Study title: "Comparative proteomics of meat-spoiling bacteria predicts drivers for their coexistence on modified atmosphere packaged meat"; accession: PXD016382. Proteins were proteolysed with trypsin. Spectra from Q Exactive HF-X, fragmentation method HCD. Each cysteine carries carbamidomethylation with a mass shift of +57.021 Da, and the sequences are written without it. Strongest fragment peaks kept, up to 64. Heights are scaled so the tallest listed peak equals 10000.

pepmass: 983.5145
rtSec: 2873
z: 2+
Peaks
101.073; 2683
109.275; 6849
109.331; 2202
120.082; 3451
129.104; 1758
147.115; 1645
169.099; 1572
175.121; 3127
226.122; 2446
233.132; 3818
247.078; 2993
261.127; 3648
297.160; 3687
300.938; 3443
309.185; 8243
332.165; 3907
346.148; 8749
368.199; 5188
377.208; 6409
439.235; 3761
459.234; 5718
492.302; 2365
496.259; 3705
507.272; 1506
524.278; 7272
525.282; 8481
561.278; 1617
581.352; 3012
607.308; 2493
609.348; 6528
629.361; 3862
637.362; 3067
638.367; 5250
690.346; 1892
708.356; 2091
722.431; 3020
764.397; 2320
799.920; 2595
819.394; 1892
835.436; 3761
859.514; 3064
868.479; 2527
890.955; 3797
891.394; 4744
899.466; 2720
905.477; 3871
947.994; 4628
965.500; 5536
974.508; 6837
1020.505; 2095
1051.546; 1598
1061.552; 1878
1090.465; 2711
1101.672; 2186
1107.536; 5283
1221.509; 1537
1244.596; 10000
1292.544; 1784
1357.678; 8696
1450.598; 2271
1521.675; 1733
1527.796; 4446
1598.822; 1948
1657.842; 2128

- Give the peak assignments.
  175.121 is y1; 492.302 is y4; 629.361 is y5; 905.477 is y7; 1020.505 is y8; 1107.536 is y9; 1244.596 is y10; 1357.678 is y11; 1527.796 is y13; 764.397 is y13^2; 1598.822 is y14; 799.920 is y14^2; 835.436 is y15^2; 899.466 is y16^2; 947.994 is y17^2; 169.099 is b2; 297.160 is b3; 368.199 is b4; 439.235 is b5; 496.259 is b6; 609.348 is b7; 722.431 is b8; 1061.552 is b11; 890.955 is y16-17^2; 581.352 is a7; 974.508 is prec-18^2; 226.122 is int PQ; 101.073 is imm. Q; 120.082 is imm. F

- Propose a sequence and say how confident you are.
  APQAAGIIHSDFEHGFIR
Chance of being right: 99%

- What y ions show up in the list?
  y1, y4, y5, y7, y8, y9, y10, y11, y13, y14, y15, y16 and y17.